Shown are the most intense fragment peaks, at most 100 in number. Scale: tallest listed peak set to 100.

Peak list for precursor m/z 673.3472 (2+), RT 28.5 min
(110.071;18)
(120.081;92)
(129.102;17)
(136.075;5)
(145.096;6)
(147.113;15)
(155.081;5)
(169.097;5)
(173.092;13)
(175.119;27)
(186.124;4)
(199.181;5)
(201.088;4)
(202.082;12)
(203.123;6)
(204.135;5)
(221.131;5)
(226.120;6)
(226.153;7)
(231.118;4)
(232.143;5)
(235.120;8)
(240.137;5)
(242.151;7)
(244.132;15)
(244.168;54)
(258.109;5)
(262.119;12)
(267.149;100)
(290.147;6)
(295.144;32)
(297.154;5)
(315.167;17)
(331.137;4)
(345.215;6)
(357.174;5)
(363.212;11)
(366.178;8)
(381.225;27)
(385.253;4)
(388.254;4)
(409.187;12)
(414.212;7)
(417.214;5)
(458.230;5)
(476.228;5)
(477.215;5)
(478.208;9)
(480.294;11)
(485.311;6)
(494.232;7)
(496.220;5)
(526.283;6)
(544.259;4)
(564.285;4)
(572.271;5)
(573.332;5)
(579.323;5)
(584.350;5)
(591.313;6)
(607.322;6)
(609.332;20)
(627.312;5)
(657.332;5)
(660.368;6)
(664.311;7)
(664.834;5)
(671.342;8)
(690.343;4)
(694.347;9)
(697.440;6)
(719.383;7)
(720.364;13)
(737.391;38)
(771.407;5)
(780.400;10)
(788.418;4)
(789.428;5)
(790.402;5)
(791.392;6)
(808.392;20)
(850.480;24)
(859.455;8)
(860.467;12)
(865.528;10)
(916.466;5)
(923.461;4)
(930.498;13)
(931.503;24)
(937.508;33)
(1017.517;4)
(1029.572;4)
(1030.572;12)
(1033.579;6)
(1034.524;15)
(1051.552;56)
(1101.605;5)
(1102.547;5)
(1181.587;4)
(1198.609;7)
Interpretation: FFNSLQEVHPK, 0.99
Error: -2.1 ppm | Intensity explained: 60% | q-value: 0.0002 | Organism: Bos taurus | Precursor neutral mass: 1344.680 Da | Stretches of unproven order: none
Peak annotations:
- 110.071: imm. H
- 120.081: imm. F
- 129.102: y1-H2O
- 147.113: y1
- 202.082: int NS
- 226.153: y2-H2O
- 235.120: int HP
- 242.151: int LQ
- 244.168: y2
- 258.109: int QE
- 262.119: int FN
- 267.149: a2
- 295.144: b2
- 357.174: int QEV
- 363.212: y3-H2O
- 366.178: int EVH
- 381.225: y3
- 409.187: b3
- 478.208: b4-H2O
- 480.294: y4
- 496.220: b4
- 526.283: y9^2
- 609.332: y5
- 664.834: precursor-NH3^2
- 719.383: y6-H2O
- 720.364: y6-NH3
- 737.391: y6
- 850.480: y7
- 937.508: y8
- 1034.524: y9-NH3
- 1051.552: y9
- 1102.547: b9
- 1181.587: b10-H2O
- 1198.609: y10
Probable second peptide in the scan: TAAAVAAQSGILDR (2+, m/z 672.37): b2 173.092, y1 175.119, y2 290.147, b4 315.167, y5 573.332, y6 660.368, y9 930.498, y10 1029.572

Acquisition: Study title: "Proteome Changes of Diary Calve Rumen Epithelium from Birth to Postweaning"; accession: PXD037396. Sample origin: Bos taurus. Experimental condition: strain: Holstein; material: rumen epithelium. Protein digestion was performed with trypsin. How were the spectra acquired? On Q Exactive HF, using HCD.